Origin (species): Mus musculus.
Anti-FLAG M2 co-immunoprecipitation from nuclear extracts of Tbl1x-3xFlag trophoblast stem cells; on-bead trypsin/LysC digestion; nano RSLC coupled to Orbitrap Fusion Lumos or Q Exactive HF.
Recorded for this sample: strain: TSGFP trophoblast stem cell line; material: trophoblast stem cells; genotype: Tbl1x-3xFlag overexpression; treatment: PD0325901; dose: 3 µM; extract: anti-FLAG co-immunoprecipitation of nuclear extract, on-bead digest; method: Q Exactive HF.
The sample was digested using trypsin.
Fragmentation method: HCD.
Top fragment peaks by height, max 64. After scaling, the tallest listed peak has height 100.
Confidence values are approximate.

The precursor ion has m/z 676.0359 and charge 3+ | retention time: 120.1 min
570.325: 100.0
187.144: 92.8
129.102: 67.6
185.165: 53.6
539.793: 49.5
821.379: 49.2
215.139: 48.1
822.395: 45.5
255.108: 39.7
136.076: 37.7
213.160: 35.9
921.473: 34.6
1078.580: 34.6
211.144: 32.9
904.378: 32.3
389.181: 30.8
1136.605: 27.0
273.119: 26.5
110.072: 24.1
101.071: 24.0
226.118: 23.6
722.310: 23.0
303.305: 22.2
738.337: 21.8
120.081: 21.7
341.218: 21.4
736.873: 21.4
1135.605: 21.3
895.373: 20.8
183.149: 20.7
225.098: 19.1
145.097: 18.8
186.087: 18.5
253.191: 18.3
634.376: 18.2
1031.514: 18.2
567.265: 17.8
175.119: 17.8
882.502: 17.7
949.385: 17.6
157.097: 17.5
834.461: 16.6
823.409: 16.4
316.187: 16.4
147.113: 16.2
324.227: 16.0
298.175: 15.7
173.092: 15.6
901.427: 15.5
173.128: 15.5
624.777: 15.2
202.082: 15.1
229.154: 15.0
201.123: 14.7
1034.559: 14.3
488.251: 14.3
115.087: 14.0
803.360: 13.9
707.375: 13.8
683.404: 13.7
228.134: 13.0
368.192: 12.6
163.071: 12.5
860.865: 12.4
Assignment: HSVPDEGVPLLAQLPPTAGK
Match probability: 0.90
Modifications: none; Elemental formula: C91H148N24O28; Explained intensity: 24%; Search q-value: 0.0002; Neutral mass: 2025.086 Da
Labelled peaks:
* 101.071 = Imm-Q
* 110.072 = Imm-H
* 129.102 = y1-H2O
* 147.113 = y1
* 225.098 = b2
* 228.134 = y5-H2O²⁺
* 570.325 = y6
* 683.404 = y7
* 722.310 = b7
* 803.360 = b8-H2O
* 821.379 = b8
* 882.502 = y9
* 1031.514 = b10